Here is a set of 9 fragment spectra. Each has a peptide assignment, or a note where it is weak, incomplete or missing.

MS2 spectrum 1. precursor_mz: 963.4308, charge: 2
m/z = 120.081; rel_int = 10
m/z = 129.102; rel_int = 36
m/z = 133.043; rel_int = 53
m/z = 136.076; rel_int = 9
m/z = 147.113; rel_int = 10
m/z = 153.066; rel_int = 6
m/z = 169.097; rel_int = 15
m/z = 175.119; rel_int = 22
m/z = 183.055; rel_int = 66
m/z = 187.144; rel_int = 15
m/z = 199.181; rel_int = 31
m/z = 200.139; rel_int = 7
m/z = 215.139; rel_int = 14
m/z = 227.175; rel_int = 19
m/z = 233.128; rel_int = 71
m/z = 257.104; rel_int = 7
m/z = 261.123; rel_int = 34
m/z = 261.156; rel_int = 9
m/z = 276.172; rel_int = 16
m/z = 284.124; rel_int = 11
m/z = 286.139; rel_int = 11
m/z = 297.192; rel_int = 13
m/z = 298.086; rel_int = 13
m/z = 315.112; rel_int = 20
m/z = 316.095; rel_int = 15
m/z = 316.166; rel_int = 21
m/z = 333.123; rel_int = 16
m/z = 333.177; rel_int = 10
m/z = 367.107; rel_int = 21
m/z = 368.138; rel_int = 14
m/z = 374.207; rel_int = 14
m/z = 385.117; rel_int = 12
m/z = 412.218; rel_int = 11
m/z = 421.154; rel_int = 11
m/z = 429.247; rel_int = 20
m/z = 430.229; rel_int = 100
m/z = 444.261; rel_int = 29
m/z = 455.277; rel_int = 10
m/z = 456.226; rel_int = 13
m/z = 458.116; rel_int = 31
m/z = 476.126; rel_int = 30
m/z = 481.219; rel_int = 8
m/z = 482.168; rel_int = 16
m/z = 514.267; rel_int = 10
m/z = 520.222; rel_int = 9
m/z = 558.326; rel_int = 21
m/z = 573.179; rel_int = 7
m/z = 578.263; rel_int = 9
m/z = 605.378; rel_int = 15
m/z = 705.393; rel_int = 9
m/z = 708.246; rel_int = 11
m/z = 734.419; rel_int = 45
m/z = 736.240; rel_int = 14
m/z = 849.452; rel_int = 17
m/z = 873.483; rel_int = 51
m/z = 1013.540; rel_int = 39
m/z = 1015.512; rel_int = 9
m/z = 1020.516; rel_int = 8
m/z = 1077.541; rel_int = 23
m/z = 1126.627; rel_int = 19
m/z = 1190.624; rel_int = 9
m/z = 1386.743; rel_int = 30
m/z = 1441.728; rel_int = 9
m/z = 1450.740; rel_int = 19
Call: no reliable match

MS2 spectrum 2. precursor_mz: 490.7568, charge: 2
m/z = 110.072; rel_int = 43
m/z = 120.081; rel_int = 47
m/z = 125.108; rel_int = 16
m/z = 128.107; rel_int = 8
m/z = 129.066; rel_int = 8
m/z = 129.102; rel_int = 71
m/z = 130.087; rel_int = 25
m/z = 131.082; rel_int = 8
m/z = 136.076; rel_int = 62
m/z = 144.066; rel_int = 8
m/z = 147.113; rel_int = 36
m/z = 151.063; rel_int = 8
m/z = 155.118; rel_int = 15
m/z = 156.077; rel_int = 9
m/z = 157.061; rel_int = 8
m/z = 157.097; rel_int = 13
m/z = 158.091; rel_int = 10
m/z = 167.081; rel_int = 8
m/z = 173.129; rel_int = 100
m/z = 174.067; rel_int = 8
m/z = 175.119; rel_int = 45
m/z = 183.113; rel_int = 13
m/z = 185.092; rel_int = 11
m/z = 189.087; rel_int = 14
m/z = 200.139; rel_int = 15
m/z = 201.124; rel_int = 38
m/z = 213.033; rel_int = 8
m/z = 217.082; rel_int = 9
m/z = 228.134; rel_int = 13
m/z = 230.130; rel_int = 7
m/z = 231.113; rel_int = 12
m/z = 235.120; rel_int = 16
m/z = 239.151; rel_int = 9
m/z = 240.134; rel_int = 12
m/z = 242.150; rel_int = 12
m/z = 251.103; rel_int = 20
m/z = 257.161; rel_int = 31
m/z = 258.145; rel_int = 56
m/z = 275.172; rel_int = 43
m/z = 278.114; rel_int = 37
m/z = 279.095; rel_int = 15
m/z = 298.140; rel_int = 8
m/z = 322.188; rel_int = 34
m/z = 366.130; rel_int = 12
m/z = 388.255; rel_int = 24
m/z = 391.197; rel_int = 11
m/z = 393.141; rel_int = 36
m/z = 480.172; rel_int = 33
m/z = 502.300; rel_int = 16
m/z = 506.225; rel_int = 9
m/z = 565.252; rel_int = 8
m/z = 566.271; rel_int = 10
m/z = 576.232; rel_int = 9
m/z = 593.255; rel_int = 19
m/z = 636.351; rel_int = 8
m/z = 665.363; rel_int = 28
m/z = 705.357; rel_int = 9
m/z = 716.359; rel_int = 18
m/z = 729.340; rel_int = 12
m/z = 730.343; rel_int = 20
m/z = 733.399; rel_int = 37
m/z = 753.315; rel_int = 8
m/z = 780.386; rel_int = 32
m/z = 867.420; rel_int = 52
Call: no peptide assigned

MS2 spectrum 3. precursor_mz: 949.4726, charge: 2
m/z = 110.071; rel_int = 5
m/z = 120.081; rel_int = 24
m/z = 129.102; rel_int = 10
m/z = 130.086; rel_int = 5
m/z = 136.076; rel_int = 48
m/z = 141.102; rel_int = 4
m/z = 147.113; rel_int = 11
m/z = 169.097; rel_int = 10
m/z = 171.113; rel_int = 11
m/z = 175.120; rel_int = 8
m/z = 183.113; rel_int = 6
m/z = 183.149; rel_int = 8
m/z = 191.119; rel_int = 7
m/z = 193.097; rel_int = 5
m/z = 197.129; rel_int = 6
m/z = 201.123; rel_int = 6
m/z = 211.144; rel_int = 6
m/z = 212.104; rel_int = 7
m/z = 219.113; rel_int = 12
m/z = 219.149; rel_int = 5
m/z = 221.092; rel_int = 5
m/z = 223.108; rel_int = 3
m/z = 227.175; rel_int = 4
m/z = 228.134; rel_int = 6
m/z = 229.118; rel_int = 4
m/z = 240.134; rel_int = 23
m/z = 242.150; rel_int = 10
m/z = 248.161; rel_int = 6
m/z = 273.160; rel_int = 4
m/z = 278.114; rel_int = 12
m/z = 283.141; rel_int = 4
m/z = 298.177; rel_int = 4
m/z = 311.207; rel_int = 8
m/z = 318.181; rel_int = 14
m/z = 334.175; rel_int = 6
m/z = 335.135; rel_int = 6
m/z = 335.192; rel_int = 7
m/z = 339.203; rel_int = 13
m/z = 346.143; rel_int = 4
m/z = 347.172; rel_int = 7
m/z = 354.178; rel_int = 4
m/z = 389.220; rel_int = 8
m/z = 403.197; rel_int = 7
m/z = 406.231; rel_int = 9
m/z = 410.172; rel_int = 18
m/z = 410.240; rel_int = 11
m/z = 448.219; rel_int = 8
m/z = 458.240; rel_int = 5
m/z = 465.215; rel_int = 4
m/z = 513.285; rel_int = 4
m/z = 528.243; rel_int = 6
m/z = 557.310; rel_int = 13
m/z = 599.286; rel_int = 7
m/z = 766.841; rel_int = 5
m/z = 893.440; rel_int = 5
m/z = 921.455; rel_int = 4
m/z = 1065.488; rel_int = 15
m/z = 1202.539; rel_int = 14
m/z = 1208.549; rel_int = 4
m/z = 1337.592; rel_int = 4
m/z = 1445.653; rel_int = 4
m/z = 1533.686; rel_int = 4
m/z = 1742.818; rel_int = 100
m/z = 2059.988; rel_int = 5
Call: no peptide assigned

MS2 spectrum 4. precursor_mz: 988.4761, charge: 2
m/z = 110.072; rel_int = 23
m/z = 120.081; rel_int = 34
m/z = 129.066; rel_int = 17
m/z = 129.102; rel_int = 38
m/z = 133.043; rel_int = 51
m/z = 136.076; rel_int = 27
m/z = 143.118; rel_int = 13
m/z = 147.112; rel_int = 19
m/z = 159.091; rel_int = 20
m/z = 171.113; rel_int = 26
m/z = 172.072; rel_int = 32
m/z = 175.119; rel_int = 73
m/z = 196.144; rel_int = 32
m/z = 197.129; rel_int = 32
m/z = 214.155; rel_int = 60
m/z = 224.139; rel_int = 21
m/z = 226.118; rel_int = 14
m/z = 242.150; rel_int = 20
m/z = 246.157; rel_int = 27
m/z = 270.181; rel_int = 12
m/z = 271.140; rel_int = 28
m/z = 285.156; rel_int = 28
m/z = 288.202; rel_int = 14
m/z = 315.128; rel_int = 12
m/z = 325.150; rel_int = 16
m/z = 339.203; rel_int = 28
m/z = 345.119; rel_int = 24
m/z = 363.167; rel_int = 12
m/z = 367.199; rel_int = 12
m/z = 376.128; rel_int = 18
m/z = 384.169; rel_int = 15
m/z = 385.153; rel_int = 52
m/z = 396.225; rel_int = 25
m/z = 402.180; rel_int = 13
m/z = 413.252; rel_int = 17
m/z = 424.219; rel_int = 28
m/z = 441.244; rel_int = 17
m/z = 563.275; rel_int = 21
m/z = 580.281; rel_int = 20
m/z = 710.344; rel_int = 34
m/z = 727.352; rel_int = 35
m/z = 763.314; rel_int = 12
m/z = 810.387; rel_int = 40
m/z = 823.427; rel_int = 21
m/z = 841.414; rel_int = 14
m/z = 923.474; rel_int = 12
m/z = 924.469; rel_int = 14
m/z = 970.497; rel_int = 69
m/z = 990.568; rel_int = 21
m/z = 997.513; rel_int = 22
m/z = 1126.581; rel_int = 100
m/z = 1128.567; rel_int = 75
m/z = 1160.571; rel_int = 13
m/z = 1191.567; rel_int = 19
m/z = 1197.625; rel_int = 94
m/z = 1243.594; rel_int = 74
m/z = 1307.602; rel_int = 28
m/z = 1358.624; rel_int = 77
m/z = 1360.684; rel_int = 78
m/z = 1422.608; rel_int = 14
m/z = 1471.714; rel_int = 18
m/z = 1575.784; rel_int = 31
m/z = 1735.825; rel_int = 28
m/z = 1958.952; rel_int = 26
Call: no reliable match

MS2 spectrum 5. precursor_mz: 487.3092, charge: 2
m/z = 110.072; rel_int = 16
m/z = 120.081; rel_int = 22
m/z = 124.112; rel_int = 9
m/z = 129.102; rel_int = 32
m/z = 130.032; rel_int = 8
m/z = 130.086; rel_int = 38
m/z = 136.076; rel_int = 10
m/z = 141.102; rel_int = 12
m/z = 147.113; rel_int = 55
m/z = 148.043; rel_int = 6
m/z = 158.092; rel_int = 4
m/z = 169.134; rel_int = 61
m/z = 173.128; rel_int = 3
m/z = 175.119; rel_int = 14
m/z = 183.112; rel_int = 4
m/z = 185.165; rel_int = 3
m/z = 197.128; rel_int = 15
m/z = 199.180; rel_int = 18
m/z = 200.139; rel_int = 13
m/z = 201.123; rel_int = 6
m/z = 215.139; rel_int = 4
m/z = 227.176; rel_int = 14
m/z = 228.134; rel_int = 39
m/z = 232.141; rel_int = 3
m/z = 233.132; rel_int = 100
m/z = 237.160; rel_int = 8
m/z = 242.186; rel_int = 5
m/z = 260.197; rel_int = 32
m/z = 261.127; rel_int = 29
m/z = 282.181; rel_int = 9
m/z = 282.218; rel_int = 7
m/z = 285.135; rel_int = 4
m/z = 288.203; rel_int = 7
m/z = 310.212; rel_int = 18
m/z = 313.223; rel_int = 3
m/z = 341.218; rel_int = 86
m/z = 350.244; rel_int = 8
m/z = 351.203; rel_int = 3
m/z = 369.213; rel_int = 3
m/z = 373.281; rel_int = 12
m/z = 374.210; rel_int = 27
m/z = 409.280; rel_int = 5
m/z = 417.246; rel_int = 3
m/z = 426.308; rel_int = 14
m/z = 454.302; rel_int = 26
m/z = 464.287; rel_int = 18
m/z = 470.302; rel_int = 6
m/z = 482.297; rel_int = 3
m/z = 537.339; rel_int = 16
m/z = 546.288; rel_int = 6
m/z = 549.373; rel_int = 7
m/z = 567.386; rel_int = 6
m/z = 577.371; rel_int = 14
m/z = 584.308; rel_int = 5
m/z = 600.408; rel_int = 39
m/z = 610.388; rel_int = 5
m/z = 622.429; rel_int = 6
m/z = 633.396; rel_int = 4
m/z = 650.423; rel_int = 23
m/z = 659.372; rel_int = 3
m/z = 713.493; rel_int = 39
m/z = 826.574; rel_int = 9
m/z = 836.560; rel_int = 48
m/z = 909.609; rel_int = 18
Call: M(+15.99)LLINLIK
Certainty: fairly confident, 95%
Fragment ions: 129.102 is y1-18, 130.086 is y1-17, 147.113 is y1, 197.128 is b2-64, 233.132 is a2, 242.186 is y2-18, 260.197 is y2, 261.127 is b2, 310.212 is b3-64, 341.218 is int(LIN), 373.281 is y3, 374.210 is b3, 454.302 is int(LLIN), 470.302 is y4-17, 537.339 is b5-64, 584.308 is b5-17, 600.408 is y5, 650.423 is b6-64, 713.493 is y6, 826.574 is y7

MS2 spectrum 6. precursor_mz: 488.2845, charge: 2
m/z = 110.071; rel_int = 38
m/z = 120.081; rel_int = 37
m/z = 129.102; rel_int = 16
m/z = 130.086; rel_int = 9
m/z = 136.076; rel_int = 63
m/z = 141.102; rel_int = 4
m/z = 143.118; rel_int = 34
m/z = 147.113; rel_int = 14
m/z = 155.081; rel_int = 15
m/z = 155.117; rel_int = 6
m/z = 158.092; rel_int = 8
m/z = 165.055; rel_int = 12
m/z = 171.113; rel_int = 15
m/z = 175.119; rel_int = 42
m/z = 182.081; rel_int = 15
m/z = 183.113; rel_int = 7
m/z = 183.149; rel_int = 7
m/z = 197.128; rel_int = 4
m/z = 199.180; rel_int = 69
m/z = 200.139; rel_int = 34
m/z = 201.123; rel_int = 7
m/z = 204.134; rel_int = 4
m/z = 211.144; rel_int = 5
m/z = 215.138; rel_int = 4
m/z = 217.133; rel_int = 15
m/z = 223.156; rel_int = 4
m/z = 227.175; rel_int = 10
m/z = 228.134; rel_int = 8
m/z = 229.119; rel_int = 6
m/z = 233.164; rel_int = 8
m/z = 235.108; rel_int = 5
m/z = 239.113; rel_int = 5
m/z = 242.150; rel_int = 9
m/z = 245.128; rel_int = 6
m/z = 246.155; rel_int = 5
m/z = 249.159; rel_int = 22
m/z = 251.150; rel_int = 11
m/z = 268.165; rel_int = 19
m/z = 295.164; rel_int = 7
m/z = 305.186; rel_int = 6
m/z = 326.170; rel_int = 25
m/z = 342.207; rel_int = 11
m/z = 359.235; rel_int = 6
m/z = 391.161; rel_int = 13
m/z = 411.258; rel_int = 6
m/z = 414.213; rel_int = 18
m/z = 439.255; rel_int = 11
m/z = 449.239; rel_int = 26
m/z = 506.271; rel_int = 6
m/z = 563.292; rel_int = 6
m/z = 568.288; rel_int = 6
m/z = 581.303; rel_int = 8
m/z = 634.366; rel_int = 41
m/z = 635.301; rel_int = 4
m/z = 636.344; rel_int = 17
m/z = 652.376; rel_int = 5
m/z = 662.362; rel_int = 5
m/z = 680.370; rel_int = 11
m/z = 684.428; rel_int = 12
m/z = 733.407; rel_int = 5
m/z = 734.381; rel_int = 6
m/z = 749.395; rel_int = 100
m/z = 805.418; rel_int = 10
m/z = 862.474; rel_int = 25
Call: IIDFQLAR
Certainty: fairly confident, 90%
Fragment ions: 120.081 is immonium F, 158.092 is y1-17, 175.119 is y1, 199.180 is a2, 227.175 is b2, 246.155 is y2, 359.235 is y3, 391.161 is int(DFQ), 634.366 is y5, 749.395 is y6, 862.474 is y7

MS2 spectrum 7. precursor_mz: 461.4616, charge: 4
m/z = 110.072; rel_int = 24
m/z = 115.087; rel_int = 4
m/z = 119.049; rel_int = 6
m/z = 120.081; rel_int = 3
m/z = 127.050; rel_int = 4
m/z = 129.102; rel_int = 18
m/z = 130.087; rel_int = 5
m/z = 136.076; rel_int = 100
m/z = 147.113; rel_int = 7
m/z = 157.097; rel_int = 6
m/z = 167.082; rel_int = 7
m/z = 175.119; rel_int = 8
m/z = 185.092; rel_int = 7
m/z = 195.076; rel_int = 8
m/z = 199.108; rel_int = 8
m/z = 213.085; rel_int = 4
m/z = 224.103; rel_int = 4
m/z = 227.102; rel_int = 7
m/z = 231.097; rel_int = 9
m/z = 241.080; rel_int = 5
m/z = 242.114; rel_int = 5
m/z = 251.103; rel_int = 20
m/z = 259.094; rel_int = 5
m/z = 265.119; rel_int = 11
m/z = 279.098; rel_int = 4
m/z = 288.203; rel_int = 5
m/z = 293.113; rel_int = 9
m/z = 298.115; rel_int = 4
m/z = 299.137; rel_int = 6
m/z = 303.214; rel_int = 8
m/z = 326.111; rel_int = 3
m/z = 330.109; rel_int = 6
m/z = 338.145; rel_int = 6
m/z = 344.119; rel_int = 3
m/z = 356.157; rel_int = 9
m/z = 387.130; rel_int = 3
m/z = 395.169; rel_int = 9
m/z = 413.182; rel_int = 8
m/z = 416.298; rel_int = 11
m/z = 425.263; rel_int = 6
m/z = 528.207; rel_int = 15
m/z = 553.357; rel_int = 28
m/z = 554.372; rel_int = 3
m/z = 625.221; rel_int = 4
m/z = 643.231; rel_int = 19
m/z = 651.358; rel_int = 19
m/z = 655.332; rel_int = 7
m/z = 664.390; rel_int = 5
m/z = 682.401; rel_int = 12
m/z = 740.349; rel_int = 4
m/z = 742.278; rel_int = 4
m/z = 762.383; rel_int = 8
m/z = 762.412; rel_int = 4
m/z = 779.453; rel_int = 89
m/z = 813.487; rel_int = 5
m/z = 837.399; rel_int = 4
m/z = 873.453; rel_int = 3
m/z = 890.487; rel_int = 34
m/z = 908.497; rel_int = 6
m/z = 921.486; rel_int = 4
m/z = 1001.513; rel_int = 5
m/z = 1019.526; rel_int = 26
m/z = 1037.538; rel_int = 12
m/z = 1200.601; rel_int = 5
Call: no confident match

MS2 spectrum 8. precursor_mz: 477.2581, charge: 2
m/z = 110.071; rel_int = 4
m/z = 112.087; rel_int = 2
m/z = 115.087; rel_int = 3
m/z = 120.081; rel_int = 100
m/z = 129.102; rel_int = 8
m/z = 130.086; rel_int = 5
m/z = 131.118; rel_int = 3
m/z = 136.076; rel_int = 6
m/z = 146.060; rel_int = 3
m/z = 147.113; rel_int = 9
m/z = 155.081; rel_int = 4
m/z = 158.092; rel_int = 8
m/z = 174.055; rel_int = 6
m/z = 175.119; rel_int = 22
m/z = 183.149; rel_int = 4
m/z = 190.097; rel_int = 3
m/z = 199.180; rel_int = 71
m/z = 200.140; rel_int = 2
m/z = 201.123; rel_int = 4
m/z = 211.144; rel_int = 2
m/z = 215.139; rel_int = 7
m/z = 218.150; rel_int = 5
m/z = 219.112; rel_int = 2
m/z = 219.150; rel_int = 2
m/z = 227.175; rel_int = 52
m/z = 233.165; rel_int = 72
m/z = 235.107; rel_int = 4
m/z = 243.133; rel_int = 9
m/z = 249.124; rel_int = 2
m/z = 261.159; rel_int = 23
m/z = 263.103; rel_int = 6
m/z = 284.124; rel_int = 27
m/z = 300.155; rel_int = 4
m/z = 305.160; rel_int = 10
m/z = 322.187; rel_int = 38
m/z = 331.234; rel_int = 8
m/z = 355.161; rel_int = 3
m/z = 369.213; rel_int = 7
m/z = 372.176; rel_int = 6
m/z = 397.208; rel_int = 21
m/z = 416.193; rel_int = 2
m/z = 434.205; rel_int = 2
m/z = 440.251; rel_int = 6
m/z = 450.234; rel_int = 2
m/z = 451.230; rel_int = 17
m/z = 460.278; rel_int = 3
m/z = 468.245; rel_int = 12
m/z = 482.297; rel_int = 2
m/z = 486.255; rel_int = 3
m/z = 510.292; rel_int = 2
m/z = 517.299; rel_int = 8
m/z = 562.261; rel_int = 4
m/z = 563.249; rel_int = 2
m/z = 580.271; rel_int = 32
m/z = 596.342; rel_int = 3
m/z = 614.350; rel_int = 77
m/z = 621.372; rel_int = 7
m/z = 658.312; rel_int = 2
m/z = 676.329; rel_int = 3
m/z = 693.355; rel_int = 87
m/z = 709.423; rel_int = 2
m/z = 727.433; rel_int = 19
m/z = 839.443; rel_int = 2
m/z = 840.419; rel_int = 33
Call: LFLEEFR
Certainty: fairly confident, 95%
Fragment ions: 112.087 is immonium R-17, 120.081 is immonium F, 158.092 is y1-17, 175.119 is y1, 215.139 is int(LE-28), 233.165 is a2, 243.133 is int(LE), 261.159 is b2, 305.160 is y2-17, 322.187 is y2, 372.176 is int(LEE), 434.205 is y3-17, 451.230 is y3, 562.261 is y4-18, 563.249 is y4-17, 580.271 is y4, 676.329 is y5-17, 693.355 is y5, 840.419 is y6

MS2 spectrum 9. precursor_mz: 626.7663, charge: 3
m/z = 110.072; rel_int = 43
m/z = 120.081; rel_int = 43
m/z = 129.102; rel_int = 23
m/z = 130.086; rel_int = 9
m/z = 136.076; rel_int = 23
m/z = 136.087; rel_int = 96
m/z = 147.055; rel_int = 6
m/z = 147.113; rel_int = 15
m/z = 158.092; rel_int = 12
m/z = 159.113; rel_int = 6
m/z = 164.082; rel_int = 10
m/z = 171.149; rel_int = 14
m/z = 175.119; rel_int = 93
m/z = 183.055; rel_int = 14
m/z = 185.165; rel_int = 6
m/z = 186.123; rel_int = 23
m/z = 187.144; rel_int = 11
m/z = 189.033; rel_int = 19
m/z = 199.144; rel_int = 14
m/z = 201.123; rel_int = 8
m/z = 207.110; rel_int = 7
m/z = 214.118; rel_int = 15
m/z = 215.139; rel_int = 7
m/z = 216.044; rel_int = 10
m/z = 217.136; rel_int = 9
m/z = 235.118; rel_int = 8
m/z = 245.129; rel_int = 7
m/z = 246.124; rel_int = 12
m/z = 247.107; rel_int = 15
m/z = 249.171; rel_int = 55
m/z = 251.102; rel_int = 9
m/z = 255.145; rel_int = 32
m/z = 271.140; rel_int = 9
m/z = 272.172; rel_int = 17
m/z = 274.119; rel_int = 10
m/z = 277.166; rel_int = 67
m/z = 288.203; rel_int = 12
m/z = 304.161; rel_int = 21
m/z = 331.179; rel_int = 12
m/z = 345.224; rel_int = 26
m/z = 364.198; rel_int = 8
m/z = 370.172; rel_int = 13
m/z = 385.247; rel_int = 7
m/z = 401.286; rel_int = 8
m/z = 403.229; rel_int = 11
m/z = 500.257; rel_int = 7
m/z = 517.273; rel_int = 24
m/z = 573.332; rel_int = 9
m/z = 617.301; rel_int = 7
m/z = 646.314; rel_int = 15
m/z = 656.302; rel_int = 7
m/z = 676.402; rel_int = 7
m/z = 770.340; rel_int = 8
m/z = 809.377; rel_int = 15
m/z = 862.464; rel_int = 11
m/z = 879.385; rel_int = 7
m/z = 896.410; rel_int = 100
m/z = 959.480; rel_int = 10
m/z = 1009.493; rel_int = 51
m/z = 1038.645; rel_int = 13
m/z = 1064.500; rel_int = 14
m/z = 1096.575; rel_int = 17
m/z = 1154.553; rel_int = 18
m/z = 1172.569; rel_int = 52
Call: no peptide assigned

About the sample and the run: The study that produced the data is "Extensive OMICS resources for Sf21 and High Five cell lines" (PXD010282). The study's record names Spodoptera frugiperda and Trichoplusia ni. Digestion was done with trypsin. The software merged each recognised isotope cluster into one peak at charge 1.